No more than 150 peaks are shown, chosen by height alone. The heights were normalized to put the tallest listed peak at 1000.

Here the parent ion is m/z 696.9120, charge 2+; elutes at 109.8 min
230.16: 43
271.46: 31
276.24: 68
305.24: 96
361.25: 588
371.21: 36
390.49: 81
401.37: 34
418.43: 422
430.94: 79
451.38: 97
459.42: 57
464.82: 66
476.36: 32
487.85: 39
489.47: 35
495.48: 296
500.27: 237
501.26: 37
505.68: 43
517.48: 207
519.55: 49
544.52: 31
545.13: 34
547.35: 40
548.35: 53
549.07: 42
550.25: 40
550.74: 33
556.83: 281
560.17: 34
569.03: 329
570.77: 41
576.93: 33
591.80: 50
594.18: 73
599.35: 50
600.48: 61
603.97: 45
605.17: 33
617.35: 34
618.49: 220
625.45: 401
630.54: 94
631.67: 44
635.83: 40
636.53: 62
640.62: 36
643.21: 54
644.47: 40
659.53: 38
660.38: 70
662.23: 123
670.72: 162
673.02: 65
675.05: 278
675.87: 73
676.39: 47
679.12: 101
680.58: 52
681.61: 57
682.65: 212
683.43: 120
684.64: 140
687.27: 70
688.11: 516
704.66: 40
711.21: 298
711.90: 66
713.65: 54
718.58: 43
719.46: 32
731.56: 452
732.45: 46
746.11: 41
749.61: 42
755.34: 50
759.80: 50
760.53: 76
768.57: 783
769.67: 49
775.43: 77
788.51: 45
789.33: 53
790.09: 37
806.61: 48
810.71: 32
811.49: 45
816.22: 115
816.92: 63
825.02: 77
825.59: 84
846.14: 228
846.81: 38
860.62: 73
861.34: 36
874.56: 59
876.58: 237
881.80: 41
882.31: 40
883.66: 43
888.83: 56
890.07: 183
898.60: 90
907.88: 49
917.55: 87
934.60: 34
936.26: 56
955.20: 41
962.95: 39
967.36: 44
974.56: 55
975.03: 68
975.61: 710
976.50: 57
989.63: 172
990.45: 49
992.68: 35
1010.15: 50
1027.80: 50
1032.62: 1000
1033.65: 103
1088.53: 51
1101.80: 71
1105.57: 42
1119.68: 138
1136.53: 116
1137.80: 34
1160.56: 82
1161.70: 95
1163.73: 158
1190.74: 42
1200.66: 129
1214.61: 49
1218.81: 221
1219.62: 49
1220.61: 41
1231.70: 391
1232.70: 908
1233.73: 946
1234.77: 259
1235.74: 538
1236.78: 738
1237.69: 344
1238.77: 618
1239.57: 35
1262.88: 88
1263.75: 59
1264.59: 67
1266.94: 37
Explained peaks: y3 +SVR = 361.25, y4 +D = 476.36, y6 +LW = 775.43, y7 +T = 876.58, y8 +V = 975.61, b1 +[TMTpro]-L = 418.43, b2 +V = 517.48, b3 +T = 618.49, b4 +L = 731.56, b5 +W = 917.55, b6 +D = 1032.62, b7 +S = 1119.68, b8 +V = 1218.81, b3-H2O = 600.48, b4-H2O = 713.65, a1 = 390.49, a2 = 489.47, parent-H2O^2 = 688.11, b4+i = 732.45, y8+i = 976.50, b6+i = 1033.65, b8+i = 1219.62
Likeliest peptide: [TMTpro]-LVTLWDSVR - 99%
Calculated mass: 1391.8097 Da
Mass error: -0.2 ppm
Explained intensity: 27%
Cleavages seen: 8 of 8
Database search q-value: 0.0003

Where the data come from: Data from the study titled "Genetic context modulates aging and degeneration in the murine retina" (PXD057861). Sampled organism(s): Mus musculus. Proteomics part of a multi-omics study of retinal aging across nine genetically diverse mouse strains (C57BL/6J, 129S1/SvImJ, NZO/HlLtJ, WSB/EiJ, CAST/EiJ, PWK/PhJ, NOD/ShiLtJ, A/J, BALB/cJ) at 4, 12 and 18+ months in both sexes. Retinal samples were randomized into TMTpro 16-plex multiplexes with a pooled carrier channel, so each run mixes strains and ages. Sample conditions: material: retina; mixed conditions: nine mouse strains at 4, 12 and 18 months, both sexes, plus pooled carrier channel. For digestion, trypsin was used. Instrument: Orbitrap Eclipse (fragmentation by CID). Fragment m/z values are accurate only to about 0.5.